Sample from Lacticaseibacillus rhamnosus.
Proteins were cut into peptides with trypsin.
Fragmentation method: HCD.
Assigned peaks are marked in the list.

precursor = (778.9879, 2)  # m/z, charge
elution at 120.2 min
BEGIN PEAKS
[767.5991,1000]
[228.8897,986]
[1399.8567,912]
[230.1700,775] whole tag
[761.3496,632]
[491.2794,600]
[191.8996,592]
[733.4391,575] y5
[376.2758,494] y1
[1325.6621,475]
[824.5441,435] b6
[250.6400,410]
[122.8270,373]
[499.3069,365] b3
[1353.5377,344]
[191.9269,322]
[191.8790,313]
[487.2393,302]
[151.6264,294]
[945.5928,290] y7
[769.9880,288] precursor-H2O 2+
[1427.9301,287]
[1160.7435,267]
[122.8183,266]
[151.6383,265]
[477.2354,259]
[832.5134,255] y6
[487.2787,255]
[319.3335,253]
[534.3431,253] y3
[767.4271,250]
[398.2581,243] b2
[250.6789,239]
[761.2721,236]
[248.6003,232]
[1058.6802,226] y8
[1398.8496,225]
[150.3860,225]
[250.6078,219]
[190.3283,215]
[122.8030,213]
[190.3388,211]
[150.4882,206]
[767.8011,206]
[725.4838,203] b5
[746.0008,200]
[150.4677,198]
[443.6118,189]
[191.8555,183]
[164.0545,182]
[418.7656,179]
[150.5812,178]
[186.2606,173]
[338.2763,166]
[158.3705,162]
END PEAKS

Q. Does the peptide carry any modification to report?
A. Yes, as follows: a TMT 6/10/11-plex tag on the N-terminus and a TMT 6/10/11-plex tag on K11.

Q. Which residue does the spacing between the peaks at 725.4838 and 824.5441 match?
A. The step is 99.0603; valine (V) has residue mass 99.0684 and matches it.

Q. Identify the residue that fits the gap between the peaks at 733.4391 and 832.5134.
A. The gap is 99.0743, which matches valine (V), residue mass 99.0684.

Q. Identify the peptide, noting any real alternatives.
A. [TMT6plex]-PATLLVQAASK[TMT6plex] [probable, 90%]

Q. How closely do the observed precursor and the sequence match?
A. Theoretical m/z = 778.9924, thus error = -5.8 ppm.